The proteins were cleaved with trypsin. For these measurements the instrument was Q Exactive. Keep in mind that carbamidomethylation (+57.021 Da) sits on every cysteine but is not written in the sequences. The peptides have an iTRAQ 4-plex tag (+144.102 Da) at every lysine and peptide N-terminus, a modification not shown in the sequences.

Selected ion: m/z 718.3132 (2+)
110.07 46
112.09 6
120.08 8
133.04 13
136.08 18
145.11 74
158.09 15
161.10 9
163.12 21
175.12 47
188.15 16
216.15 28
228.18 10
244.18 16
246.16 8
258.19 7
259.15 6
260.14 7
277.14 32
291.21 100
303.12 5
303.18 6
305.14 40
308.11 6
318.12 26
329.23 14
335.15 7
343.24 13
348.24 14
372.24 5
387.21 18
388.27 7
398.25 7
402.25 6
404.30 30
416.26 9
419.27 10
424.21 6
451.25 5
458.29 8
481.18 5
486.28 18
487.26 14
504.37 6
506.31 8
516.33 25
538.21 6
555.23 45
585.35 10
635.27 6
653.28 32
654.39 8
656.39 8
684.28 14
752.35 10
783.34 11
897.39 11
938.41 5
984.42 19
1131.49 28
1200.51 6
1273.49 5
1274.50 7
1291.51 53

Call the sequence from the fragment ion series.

The precursor m/z of 718.3132 at charge 2+ translates to a neutral mass of 1434.612 Da.

y series | from C-terminus | start H2O + H+ (19.018):
y1 175.12: +156.10 = R
y2 335.15: +160.03 = C(+57.02)
y4 555.23: +220.08 = maybe G + Y; order not shown
y5 684.28: +129.05 = E
y6 783.34: +99.06 = V
y7 897.39: +114.05 = N
y8 984.42: +87.03 = S
y9 1131.49: +147.07 = F
MH+ minus the last y ion: 304.13 = C(+57.02) with the terminal +144.10

b series (read from the N-terminus; start 1.007, a proton):
b1 305.14: +304.13 = C(+57.02) with the terminal +144.10
b? 653.28: +348.14 = residues left unassigned
b? 752.35: +99.07 = V
b? 938.41: +186.06 = maybe W, or A + D, or E + G; order not shown
MH+ - H2O - last b ion: 479.20 = residues left unassigned

Between the cleavages of b 938.41 and y 555.23, by the precursor mass: 57.01 = G
Between the cleavages of b 938.41 and y 335.15, by the precursor mass: 163.07 = Y

Calculated mass 1434.614 Da; matched peptide CFSNVEGYCR.

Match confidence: almost certain, 99%
Fragment ions: 175.12 y1 | 335.15 y2 | 555.23 y4 | 684.28 y5 | 783.34 y6 | 897.39 y7 | 984.42 y8 | 1131.49 y9 | 305.14 b1 | 653.28 b4 | 752.35 b5 | 938.41 b7 | 158.09 y1-NH3 | 318.12 y2-NH3 | 481.18 y3-NH3 | 538.21 y4-NH3 | 635.27 b4-H2O | 277.14 a1 | 424.21 a2 | 112.09 imm(R-NH3) | 120.08 imm(F) | 133.04 imm(C(cam)) | 136.08 imm(Y) | 145.11 whole tag